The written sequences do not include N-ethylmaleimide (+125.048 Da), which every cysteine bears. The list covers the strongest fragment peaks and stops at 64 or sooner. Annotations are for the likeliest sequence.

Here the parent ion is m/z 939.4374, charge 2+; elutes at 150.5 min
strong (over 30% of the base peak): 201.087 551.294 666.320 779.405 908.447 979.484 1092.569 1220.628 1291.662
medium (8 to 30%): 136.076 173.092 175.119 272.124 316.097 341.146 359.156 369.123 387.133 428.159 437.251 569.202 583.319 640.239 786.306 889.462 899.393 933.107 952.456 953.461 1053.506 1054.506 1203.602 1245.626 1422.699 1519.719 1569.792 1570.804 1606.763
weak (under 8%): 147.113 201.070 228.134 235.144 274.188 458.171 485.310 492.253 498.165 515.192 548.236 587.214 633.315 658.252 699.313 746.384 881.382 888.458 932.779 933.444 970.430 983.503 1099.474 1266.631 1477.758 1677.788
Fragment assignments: 136.076 -> immonium Y; 173.092 -> a2; 175.119 -> y1; 201.087 -> b2; 272.124 -> b3; 274.188 -> y2; 316.097 -> SC internal; 341.146 -> b4-18; 359.156 -> b4; 369.123 -> ASC-18 internal; 387.133 -> ASC internal; 428.159 -> CAQ internal; 437.251 -> y3; 458.171 -> ASCA internal; 515.192 -> SCAQ internal; 551.294 -> y4; 569.202 -> b5-18; 587.214 -> b5; 640.239 -> b6-18; 658.252 -> b6; 666.320 -> y5; 779.405 -> y6; 786.306 -> b7; 881.382 -> b8-18; 899.393 -> b8; 908.447 -> y7; 970.430 -> b9; 979.484 -> y8; 1092.569 -> y9; 1099.474 -> b10; 1203.602 -> y10-17; 1220.628 -> y10; 1291.662 -> y11; 1519.719 -> y12; 1606.763 -> y13; 1677.788 -> y14
Assignment: AEASCAQLAELN(deam)NYVR, 0.95
Modified residues: deamidation on N12
Error: -1.2 ppm
Matched intensity: 76%
Bonds covered: 14 of 15
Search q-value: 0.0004
From protein: E1 ubiquitin-activating enzyme (Uba1, Q8T0L3)
Residues: 273-288
Taxon: Drosophila melanogaster
Measured neutral mass: 1876.860 Da

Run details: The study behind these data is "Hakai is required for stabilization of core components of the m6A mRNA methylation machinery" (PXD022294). Organism: Drosophila melanogaster. Sample details: strain: S2R+; material: cells; genotype: control knockdown (lacZ dsRNA). Proteolysis: trypsin. Note that the data were acquired on Q Exactive Plus with HCD fragmentation.